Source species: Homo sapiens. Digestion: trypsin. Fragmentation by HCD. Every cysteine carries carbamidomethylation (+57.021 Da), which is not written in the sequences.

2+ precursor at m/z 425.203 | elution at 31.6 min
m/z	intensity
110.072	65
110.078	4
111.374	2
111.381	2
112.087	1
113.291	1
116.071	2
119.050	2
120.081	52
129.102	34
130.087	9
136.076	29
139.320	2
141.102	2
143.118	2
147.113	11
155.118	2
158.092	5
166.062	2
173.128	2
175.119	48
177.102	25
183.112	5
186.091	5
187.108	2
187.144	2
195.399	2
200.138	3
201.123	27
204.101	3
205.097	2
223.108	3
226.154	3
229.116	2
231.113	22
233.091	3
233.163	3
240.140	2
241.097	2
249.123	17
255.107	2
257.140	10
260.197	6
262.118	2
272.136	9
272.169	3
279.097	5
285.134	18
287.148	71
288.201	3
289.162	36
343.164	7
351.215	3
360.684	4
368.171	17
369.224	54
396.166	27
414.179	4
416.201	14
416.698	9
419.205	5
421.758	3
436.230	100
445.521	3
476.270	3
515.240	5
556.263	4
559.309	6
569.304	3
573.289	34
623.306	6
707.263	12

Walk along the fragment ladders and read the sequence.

Precursor record: m/z 425.203 | charge 2+ | neutral mass 848.391 Da.

y ions, from the C-terminus, starting at water plus a proton (19.018):
y1 175.119: +156.101 = R
y2 289.162: +114.043 = N
y3 436.230: +147.068 = F
y4 573.289: +137.059 = H
The whole peptide (MH+) lies 276.11 above the last y ion, matching perhaps E + F (order unknown)

Reading, N- to C-terminus: [276.11 Da]HFNR (unresolved stretches are given as masses).

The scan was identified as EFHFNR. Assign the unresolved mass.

The gap of 276.11 is EF, calculated 276.111.
The peptide's calculated mass is 848.393 Da.

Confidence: very high
Fragment assignments:
Imm-H: 110.072
Imm-R-NH3: 112.087
Imm-F: 120.081
y1-NH3: 158.092
y1: 175.119
a2: 249.123
int FH-CO: 257.140
int FN: 262.118
y2-NH3: 272.136
int FH: 285.134
y4(2+): 287.148
y2: 289.162
y5(2+): 360.684
b3-H2O: 396.166
b3: 414.179
prec-H2O(2+): 416.201
y3-NH3: 419.205
y3: 436.230
y4-NH3: 556.263
y4: 573.289